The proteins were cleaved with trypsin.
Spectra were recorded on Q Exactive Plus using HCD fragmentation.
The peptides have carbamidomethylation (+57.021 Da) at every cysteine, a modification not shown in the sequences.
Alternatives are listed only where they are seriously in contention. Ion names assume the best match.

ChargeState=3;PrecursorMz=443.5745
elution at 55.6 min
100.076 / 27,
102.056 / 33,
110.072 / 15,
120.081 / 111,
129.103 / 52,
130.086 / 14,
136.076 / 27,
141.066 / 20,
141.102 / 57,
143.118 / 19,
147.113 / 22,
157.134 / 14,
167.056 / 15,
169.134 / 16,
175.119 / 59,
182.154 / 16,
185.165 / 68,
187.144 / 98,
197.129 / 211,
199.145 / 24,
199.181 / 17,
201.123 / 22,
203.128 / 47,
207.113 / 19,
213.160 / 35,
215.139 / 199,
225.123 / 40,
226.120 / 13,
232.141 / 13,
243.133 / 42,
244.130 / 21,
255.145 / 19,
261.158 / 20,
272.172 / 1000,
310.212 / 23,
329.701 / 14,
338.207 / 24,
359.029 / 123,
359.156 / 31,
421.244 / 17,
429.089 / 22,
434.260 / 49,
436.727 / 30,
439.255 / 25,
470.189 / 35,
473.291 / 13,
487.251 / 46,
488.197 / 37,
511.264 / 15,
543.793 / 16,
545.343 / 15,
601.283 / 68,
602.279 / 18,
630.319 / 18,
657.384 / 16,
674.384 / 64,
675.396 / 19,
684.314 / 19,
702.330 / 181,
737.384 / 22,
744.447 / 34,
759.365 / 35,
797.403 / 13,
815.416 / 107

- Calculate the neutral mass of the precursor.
  Computed: 1327.702 Da. Method: (m/z − 1.00728) × 3.

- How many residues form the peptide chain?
  Residues: 11.

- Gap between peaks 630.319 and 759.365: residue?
  The residue mass of glutamate (E) is 129.043, which matches the gap of 129.046.

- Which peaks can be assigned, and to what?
  175.119 [y1 +R]; 272.172 [y2 +P]; 630.319 [y5 +DKD]; 759.365 [y6 +E]; 436.727 [y7^2 +L]; 487.251 [y8^2 +T]; 543.793 [y9^2 +L]; 243.133 [b2 +EL]; 255.145 [y2-NH3]; 225.123 [b2-H2O]; 338.207 [b3-H2O]; 439.255 [b4-H2O]; 102.056 [a1]; 215.139 [a2]; 244.130 [int(DK)]; 359.156 [int(DKD)]; 488.197 [int(EDKD)]

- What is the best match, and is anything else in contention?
  ELLTLEDKDPR
Confidence: very high

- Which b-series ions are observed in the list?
  b2.

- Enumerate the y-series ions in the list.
  y1, y2, y5, y6, y7, y8 and y9.